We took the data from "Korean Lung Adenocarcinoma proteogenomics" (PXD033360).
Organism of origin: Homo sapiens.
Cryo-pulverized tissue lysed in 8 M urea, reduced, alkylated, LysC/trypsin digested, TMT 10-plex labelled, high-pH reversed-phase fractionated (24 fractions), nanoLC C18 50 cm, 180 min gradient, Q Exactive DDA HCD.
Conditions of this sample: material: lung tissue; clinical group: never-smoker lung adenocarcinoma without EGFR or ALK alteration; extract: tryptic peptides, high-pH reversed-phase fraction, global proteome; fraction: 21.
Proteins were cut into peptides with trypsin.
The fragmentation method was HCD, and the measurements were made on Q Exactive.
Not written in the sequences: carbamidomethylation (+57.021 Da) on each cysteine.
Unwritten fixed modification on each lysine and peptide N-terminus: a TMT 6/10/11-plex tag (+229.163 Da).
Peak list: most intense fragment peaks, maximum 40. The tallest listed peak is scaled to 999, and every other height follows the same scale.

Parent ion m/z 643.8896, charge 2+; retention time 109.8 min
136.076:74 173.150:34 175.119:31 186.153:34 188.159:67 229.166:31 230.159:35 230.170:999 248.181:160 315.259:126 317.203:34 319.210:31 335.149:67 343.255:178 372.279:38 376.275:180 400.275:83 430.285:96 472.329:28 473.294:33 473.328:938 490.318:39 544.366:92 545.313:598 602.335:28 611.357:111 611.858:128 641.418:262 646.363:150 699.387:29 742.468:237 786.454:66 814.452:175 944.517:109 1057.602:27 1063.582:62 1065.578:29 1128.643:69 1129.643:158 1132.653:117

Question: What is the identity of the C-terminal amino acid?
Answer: Lysine (K)

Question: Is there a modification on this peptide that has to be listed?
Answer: No reportable modification.

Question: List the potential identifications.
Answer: LSDTPAPK (very strong, 99%)

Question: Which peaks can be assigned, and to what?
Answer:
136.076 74 ?
173.150 34 ?
175.119 31 ?
186.153 34 ?
188.159 67 ?
229.166 31 ?
230.159 35 ?
230.170 999 intact tag
248.181 160 ?
315.259 126 a1
317.203 34 ?
319.210 31 ?
335.149 67 ?
343.255 178 b1
372.279 38 ?
376.275 180 y1
400.275 83 ?
430.285 96 b2
472.329 28 ?
473.294 33 ?
473.328 938 y2
490.318 39 ?
544.366 92 y3
545.313 598 b3
602.335 28 ?
611.357 111 ?
611.858 128 ?
641.418 262 y4
646.363 150 b4
699.387 29 ?
742.468 237 y5
786.454 66 a6
814.452 175 b6
944.517 109 y7
1057.602 27 ?
1063.582 62 ?
1065.578 29 ?
1128.643 69 ?
1129.643 158 ?
1132.653 117 ?

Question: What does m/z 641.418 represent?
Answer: The ion observed at m/z 641.418 is y4. It represents the last 4 residues (PAPK), charge 1+.